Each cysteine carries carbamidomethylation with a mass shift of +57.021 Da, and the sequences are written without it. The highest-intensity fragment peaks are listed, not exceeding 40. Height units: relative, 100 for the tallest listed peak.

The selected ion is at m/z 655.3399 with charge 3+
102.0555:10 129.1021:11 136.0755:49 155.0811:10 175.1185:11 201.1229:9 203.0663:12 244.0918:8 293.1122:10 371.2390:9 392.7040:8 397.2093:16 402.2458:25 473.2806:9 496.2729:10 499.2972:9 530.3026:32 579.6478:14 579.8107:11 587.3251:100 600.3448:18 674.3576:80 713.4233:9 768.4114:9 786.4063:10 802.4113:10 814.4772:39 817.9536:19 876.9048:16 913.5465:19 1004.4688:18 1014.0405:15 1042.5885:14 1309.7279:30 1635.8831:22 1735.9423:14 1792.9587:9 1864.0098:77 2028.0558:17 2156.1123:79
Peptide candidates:
#1 LLVTGAYEISDQSGGAGGLR (prob. 0.90)
Mods: none
Elemental formula: C84H138N24O30
Matched intensity: 39%
Protein match: Transmembrane emp24 domain-containing protein 10 (TMED10, P49755)
Location: 52-71
Species: Homo sapiens
Observed mass: 1962.998 Da
Labelled peaks: 102.06 [immonium E], 136.08 [immonium Y], 175.12 [y1], 392.70 [y9-H2O^2+], 402.25 [y4], 473.28 [y5], 530.30 [y6], 587.33 [y7], 674.36 [y8], 802.41 [y9], 1004.47 [y11]

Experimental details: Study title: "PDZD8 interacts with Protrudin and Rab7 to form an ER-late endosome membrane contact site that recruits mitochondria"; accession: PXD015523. Sample organism: Homo sapiens. Experimental condition: strain: HCT116; material: cells; treatment: DSP crosslinking; extract: immunoprecipitation, on-bead tryptic digest. Digestion was done with trypsin. Instrument for these spectra: Q Exactive Plus. Fragment peaks have been charge-reduced to 1+ wherever their charge could be determined.